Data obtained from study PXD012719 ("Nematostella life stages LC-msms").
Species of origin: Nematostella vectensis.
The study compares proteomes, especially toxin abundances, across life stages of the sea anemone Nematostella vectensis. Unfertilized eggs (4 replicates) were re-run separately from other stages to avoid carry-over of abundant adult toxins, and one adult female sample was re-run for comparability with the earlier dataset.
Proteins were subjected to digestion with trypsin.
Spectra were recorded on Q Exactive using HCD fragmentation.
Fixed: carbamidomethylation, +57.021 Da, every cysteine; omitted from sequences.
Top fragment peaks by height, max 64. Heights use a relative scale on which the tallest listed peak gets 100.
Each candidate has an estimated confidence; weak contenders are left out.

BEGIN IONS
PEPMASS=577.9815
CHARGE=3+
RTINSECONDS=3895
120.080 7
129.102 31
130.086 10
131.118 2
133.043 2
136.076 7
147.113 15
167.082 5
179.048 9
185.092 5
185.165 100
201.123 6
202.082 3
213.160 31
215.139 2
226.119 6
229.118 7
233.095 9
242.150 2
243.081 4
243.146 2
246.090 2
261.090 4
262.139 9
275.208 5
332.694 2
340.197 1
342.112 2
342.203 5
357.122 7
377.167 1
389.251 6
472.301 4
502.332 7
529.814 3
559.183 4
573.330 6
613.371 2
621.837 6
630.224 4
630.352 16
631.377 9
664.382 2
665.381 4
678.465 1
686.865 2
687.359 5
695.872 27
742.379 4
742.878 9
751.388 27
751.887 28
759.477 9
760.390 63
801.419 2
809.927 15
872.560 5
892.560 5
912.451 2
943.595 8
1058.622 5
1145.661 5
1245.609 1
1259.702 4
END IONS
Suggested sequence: LVEMNSDALKELNKK, near certain
Chemical formula: C74H130N20O25S; Calculated monoisotopic mass: 1730.9237 Da; Matched intensity: 83%; Taxon: Nematostella vectensis; Precursor neutral mass: 1730.923 Da; Stretches of unproven order: none
Fragment ions: [(129.102, "y1-18"), (130.086, "y1-17"), (147.113, "y1"), (185.165, "a2"), (201.123, "int. VE-28"), (202.082, "int. NS"), (213.160, "b2"), (229.118, "int. VE"), (233.095, "int. EM-28"), (243.081, "int. EM-18"), (243.146, "int. NK"), (246.090, "int. MN"), (261.090, "int. EM"), (275.208, "y2"), (342.203, "b3"), (389.251, "y3"), (472.301, "y8(2+)"), (502.332, "y4"), (529.814, "y9(2+)"), (573.330, "y10(2+)"), (613.371, "y5-18"), (621.837, "y11-17(2+)"), (630.352, "y11(2+)"), (631.377, "y5"), (686.865, "y12-18(2+)"), (687.359, "y12-17(2+)"), (695.872, "y12(2+)"), (751.388, "y13-18(2+)"), (751.887, "y13-17(2+)"), (759.477, "y6"), (760.390, "y13(2+)"), (801.419, "y14-17(2+)"), (809.927, "y14(2+)"), (872.560, "y7"), (943.595, "y8"), (1058.622, "y9"), (1145.661, "y10"), (1259.702, "y11")]